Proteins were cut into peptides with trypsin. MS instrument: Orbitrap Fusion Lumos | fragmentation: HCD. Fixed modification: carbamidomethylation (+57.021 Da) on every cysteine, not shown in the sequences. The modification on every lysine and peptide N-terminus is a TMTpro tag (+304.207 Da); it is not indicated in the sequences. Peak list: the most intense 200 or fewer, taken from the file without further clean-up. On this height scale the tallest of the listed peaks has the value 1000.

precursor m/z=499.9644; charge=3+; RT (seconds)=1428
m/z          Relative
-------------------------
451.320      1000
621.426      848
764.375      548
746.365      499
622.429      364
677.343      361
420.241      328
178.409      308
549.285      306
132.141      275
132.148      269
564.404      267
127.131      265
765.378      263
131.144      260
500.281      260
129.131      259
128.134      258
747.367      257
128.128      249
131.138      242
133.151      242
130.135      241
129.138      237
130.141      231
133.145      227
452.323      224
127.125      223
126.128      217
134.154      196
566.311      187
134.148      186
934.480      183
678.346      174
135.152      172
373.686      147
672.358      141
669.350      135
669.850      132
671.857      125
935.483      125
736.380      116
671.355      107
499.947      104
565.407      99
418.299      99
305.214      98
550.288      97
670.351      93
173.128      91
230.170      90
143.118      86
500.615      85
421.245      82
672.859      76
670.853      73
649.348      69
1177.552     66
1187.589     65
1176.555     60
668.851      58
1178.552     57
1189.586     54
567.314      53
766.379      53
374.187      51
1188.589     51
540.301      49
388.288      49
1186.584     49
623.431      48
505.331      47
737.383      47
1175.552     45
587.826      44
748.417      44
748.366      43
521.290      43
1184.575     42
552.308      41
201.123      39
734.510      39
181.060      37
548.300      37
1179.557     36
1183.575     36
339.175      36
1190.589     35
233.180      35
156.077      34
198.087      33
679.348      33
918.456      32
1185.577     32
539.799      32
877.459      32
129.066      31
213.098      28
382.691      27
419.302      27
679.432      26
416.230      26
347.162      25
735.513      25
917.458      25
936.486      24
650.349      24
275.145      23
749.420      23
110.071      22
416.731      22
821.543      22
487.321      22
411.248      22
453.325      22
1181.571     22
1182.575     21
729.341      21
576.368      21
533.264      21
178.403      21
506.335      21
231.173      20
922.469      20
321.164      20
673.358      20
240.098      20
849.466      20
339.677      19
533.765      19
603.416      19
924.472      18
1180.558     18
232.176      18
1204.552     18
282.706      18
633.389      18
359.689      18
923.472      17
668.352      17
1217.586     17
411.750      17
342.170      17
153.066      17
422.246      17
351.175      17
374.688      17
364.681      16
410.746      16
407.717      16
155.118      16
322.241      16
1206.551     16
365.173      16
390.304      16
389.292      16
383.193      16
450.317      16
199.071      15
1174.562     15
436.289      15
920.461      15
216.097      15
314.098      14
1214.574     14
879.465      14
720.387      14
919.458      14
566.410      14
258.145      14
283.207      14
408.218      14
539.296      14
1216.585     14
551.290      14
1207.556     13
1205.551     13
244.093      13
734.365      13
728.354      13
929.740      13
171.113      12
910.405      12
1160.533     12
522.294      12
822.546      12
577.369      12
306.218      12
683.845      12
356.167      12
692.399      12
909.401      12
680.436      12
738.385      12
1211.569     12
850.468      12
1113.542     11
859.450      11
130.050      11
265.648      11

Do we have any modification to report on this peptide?
Negative.

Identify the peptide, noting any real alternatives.
- DEQSIGLK, 99%

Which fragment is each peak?
  451.32 y_1
  564.40 y_2
  282.71 y_2++
  621.43 y_3
  734.51 y_4
  821.54 y_5
  420.24 b_1
  549.29 b_2
  677.34 b_3
  764.38 b_4
  877.46 b_5
  934.48 b_6
  603.42 y_3-H2O
  746.37 b_4-H2O
  859.45 b_5-H2O
  917.46 b_6-NH3
  521.29 a_2
  649.35 a_3
  736.38 a_4
  849.47 a_5
  143.12 int. IG-CO
  171.11 int. IG
  173.13 int. SI-CO
  198.09 int. QS-H2O
  201.12 int. SI
  216.10 int. QS
  258.15 int. SIG
  305.21 cleaved tag
  126.13 reporter ion
  127.13 reporter ion
  127.13 reporter ion
  128.13 reporter ion
  128.13 reporter ion
  129.13 reporter ion
  129.14 reporter ion
  130.14 reporter ion
  130.14 reporter ion
  131.14 reporter ion
  131.14 reporter ion
  132.14 reporter ion
  132.15 reporter ion
  133.15 reporter ion
  133.15 reporter ion
  134.15 reporter ion
  134.15 reporter ion
  135.15 reporter ion
  306.22 cleaved tag isotope
  421.25 b_1 isotope
  422.25 b_1 2nd isotope
  452.32 y_1 isotope
  453.33 y_1 2nd isotope
  522.29 a_2 isotope
  550.29 b_2 isotope
  551.29 b_2 2nd isotope
  565.41 y_2 isotope
  566.41 y_2 2nd isotope
  622.43 y_3 isotope
  623.43 y_3 2nd isotope
  650.35 a_3 isotope
  678.35 b_3 isotope
  679.35 b_3 2nd isotope
  735.51 y_4 isotope
  737.38 a_4 isotope
  738.39 a_4 2nd isotope
  747.37 b_4-H2O isotope
  748.37 b_4-H2O 2nd isotope
  765.38 b_4 isotope
  766.38 b_4 2nd isotope
  822.55 y_5 isotope
  850.47 a_5 isotope
  935.48 b_6 isotope
  936.49 b_6 2nd isotope